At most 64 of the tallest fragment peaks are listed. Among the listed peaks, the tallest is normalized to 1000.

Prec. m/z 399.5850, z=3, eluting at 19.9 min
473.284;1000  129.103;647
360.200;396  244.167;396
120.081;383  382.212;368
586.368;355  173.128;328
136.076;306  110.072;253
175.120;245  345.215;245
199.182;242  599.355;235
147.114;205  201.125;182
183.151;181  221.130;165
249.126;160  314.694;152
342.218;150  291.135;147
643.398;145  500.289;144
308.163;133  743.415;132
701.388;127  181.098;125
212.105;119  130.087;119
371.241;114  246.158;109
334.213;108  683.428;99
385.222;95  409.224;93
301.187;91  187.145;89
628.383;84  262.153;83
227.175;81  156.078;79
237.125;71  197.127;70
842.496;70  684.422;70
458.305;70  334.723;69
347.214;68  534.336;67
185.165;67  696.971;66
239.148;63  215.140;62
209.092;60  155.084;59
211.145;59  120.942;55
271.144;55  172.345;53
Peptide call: KLLVDVREPK
Confidence: 0.90
Elemental formula: C54H97N15O15
Calculated mass: 1195.7289 Da
Intensity explained: 18%
Bond coverage: 5 of 9
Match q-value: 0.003
Taxon: Saccharomyces cerevisiae
Matched peaks: 147.114 = y1 | 244.167 = y2 | 628.383 = y5 | 314.694 = y5²⁺ | 743.415 = y6 | 334.723 = b6²⁺ | 129.103 = y1-H2O | 130.087 = y1-NH3

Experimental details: Taxon: Saccharomyces cerevisiae. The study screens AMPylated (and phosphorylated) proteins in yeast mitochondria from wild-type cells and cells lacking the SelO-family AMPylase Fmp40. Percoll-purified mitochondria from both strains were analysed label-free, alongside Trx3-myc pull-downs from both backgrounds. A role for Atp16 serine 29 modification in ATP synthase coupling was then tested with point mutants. Sample conditions: material: mitochondria; genotype: wild type; method: Orbitrap Exploris 480, DDA positive mode. Protease: trypsin. How were the ions fragmented? By HCD.